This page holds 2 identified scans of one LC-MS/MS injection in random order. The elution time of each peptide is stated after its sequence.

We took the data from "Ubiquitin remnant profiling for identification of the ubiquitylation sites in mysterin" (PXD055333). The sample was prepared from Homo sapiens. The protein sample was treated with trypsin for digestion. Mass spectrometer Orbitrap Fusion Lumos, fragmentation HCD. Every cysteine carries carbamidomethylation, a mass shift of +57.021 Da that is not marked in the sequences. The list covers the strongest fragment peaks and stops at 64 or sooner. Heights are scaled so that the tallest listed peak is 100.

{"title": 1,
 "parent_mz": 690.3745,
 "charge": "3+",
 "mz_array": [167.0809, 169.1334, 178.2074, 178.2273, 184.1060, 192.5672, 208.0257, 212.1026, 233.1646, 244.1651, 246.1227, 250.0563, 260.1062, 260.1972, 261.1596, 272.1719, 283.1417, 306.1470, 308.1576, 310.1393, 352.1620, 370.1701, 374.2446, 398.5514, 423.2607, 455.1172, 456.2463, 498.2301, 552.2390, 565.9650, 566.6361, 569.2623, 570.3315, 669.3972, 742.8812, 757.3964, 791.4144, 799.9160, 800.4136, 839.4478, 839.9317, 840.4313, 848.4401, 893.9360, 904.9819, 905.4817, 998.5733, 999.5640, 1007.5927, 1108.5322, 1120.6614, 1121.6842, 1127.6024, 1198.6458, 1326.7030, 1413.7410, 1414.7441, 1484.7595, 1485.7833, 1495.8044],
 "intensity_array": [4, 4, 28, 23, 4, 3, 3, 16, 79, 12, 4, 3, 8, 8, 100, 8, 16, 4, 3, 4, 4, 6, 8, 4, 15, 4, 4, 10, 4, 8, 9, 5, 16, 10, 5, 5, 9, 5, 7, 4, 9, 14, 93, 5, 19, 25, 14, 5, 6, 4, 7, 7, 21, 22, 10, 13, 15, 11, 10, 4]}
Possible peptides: {"FLIPNASQAESK(+114.04)VFYLK": "high, 99%"}
Marked peaks:
| m/z | ion |
|---|---|
| 261.1596 | b2 |
| 848.4401 | y14²⁺ |
| 233.1646 | a2 |
| 905.4817 | y15²⁺ isotope |
| 1198.6458 | y9 |
| 1127.6024 | y8 |
| 904.9819 | y15²⁺ |
| 283.1417 | internal PNA |
| 570.3315 | y4 |
| 212.1026 | internal PN |
| 423.2607 | y3 |
| 1414.7441 | y11 isotope |
| 840.4313 | y14-NH3²⁺ isotope |
| 998.5733 | y7 |
| 1413.7410 | y11 |
| 1484.7595 | y12 |
| 1326.7030 | y10 |
| 498.2301 | internal PNASQ |
| 669.3972 | y5 |
| 839.9317 | y14-NH3²⁺ |
| 374.2446 | b3 |
| 565.9650 | y14³⁺ |
| 260.1972 | y2 |
| 800.4136 | y13²⁺ isotope |
| 370.1701 | internal PNAS |
| 799.9160 | y13²⁺ |
Recorded at 81.9 min

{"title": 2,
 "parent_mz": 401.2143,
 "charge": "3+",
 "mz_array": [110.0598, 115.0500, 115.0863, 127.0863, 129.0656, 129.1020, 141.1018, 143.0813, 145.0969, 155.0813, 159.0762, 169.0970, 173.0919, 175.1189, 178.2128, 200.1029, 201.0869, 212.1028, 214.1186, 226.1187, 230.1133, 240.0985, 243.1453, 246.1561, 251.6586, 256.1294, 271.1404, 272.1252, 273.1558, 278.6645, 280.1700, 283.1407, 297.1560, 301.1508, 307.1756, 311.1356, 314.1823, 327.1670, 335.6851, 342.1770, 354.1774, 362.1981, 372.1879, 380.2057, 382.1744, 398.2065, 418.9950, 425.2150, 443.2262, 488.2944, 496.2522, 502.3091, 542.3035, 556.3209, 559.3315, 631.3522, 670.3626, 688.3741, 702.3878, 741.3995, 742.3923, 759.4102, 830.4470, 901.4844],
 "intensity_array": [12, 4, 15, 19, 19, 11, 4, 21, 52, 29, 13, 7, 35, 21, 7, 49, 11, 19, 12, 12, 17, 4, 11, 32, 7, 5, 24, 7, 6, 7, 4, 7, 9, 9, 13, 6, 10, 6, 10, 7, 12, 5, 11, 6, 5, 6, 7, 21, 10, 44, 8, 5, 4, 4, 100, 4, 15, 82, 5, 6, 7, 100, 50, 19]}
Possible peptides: {"ATGAAAAEAK(+114.04)AR": "high, 99%"}
Marked peaks:
| m/z | ion |
|---|---|
| 559.3315 | y4 |
| 759.4102 | y6 |
| 688.3741 | y5 |
| 145.0969 | a2 |
| 830.4470 | y7 |
| 200.1029 | internal GAA |
| 488.2944 | y3 |
| 173.0919 | b2 |
| 246.1561 | y2 |
| 155.0813 | b2-H2O |
| 271.1404 | internal GAAA |
| 143.0813 | internal AA |
| 425.2150 | b6-H2O |
| 175.1189 | y1 |
| 129.0656 | internal GA |
| 901.4844 | y8 |
| 212.1028 | b3-H2O |
| 230.1133 | b3 |
| 115.0863 | internal AA-CO |
| 670.3626 | y5-H2O |
| 159.0762 | internal TG |
| 354.1774 | b5-H2O |
| 214.1186 | internal AAA |
| 372.1879 | b5 |
| 201.0869 | internal AE |
| 314.1823 | internal AK(+114.04) |
| 443.2262 | b6 |
| 335.6851 | y5-H2O²⁺ |
| 301.1508 | b4 |
| 496.2522 | b7-H2O |
| 272.1252 | internal AAE |
| 283.1407 | b4-H2O |
| 741.3995 | y6-H2O |
| 273.1558 | a4 |
| 380.2057 | y6²⁺ |
| 542.3035 | y4-NH3 |
| 280.1700 | y4²⁺ |
Recorded at 32.3 min